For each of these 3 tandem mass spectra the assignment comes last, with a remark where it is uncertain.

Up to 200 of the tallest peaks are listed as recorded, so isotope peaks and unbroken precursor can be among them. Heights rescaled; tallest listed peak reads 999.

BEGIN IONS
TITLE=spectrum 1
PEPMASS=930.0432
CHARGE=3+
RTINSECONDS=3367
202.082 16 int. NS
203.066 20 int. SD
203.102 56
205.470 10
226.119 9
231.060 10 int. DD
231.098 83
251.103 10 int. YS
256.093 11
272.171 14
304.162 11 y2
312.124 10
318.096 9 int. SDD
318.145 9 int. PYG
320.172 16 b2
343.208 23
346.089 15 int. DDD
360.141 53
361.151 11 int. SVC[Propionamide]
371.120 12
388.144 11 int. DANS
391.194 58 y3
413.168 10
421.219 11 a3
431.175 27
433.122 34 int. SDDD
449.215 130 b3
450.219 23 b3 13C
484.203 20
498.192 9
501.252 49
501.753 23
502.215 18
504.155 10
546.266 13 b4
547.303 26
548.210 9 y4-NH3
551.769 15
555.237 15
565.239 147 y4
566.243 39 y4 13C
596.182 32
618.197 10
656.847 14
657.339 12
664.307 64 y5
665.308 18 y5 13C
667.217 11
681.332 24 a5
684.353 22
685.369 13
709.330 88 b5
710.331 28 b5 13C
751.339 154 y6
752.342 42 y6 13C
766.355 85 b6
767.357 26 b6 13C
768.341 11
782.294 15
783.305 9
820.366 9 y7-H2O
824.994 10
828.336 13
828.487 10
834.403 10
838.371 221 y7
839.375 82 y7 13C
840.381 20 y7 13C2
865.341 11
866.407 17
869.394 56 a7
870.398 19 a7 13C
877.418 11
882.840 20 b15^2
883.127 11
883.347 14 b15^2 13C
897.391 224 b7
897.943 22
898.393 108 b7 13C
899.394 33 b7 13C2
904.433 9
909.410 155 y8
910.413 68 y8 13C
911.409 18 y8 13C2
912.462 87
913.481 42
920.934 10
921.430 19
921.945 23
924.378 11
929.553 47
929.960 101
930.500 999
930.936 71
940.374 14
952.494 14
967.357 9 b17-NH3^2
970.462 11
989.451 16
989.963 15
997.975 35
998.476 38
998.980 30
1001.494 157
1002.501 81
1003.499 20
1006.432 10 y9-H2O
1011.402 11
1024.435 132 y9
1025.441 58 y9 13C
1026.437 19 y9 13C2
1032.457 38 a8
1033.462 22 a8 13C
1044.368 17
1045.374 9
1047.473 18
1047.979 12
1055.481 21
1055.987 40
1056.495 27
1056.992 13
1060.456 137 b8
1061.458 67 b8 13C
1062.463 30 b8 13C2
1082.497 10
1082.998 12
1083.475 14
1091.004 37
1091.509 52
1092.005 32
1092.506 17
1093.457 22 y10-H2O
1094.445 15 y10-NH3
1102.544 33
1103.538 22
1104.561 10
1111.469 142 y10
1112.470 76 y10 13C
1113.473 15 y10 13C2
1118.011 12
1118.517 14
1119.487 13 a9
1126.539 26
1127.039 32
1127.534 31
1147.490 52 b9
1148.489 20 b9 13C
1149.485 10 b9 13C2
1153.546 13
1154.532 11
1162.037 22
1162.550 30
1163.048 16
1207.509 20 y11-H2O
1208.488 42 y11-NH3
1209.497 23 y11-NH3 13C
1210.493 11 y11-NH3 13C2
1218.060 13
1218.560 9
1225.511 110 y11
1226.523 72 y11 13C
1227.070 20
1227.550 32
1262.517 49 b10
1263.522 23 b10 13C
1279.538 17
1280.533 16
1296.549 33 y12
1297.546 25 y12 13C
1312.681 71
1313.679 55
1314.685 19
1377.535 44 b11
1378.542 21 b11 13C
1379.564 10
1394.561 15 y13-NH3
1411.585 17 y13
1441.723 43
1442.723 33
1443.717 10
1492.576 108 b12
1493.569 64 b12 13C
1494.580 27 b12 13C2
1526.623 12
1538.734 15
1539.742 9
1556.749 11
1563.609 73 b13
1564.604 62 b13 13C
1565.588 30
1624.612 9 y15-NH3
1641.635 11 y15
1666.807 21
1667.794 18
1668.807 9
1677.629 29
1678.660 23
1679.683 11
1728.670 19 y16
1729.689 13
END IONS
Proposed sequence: RYEPYGMYSDDDANSDASSVC[Propionamide]SER
Match confidence: 0.75
Also possible: n/a
Precursor neutral mass: 2787.108 Da

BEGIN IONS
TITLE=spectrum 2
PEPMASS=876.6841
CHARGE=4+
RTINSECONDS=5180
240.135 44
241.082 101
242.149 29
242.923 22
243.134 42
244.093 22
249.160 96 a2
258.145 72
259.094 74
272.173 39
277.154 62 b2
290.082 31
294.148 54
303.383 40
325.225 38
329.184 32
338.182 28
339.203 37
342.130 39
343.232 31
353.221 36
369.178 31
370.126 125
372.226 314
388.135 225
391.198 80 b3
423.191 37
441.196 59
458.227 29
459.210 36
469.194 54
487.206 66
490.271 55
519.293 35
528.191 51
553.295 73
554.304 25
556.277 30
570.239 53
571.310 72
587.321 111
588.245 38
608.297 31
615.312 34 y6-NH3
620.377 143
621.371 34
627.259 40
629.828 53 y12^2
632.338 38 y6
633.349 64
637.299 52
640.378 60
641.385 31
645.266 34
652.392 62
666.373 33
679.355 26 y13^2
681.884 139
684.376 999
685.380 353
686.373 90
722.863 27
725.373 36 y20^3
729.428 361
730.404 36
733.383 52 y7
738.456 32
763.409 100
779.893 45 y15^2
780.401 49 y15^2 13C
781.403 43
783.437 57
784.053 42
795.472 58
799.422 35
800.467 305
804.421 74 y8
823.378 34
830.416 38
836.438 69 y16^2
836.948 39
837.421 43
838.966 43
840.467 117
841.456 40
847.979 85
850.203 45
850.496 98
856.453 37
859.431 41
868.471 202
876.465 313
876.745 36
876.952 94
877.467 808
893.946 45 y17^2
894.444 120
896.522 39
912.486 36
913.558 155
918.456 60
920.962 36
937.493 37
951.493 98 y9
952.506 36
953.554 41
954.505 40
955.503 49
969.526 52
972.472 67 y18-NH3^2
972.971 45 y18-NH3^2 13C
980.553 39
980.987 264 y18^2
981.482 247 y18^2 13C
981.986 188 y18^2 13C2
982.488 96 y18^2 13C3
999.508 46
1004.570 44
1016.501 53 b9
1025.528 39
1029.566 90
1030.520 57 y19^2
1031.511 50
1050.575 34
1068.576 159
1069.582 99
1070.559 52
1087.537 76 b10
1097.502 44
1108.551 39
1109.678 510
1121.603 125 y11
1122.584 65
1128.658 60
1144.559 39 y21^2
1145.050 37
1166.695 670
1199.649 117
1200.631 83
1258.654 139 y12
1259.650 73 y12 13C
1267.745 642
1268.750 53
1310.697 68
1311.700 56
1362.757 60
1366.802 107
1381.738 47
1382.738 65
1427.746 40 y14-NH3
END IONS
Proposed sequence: YLNPLQTDAAENNVC[Propionamide]DINSVHGLFATGTIEGR
Match confidence: 0.90
Also possible: n/a
Theoretical neutral mass: 3502.6787 Da | Matched intensity: 17% | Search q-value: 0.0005 | Protein: Nucleolar protein 10 (NOL10, Q9BSC4) | Residues: 168-199 | Precursor neutral mass: 3502.707 Da | Order taken from the database: Y1-L2, P4-A9, N18-S19, G22-L23, G27-R32

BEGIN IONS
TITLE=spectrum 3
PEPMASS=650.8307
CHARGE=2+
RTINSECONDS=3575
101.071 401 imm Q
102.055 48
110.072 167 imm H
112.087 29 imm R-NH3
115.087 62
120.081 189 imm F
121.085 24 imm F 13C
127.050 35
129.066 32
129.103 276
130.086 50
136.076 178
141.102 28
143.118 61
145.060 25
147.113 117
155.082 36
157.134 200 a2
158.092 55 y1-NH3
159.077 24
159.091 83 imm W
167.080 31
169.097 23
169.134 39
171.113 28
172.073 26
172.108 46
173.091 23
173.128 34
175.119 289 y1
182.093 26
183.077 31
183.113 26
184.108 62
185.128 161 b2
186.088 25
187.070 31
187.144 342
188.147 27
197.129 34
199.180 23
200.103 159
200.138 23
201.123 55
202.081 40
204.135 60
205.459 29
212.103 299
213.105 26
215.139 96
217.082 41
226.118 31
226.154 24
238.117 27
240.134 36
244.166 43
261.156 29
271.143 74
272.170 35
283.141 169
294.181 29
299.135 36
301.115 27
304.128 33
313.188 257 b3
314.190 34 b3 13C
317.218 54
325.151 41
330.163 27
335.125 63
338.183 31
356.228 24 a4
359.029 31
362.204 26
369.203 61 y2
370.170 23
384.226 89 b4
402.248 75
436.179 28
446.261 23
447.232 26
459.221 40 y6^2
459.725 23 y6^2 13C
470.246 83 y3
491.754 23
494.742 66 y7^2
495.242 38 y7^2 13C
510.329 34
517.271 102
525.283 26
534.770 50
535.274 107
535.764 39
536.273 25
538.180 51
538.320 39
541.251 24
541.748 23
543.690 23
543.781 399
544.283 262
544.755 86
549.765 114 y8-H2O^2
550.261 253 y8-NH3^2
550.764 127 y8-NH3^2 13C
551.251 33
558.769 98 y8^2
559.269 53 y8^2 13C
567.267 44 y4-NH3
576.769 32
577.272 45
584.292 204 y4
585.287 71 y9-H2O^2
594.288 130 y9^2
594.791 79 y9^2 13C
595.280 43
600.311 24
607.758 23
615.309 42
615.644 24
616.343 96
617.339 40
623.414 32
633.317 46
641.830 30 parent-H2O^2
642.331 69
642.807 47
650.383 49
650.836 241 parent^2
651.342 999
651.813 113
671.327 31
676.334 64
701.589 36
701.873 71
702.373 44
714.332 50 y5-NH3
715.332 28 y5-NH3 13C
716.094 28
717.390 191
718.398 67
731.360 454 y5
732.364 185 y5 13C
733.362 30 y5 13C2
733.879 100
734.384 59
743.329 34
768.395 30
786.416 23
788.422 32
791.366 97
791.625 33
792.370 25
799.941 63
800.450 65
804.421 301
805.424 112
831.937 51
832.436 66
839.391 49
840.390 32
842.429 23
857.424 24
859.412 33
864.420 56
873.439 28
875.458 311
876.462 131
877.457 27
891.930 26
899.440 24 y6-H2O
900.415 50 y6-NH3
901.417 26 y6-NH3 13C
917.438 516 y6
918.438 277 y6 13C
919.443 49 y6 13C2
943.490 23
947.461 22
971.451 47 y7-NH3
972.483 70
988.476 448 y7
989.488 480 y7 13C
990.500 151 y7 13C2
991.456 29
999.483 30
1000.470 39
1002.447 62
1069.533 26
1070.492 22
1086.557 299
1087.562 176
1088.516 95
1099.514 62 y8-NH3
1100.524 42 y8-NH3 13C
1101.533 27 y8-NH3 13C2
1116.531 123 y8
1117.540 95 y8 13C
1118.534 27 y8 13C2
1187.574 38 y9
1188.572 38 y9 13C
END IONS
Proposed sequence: LAQAWFNTH[Carbamidomethyl]R
Match confidence: 0.75
Also possible: n/a
Precursor neutral mass: 1299.647 Da

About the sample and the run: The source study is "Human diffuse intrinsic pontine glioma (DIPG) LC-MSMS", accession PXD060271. Sampled organism(s): Homo sapiens. The study examines how H3.3K27M oncohistones drive CREB5/ID1 expression to sustain stem-like states in diffuse intrinsic pontine glioma (DIPG) cells, and how CREB5 works with the chromatin remodeler BRG1. This dataset is an anti-Flag immunoprecipitation mass spectrometry experiment in DIPG cells, comparing a Flag-tagged bait with an empty vector control. Sample conditions: material: cells; extract: anti-Flag immunoprecipitation. The proteins had been digested by trypsin. Peptides were fragmented with HCD and the spectra were recorded on Q Exactive HF.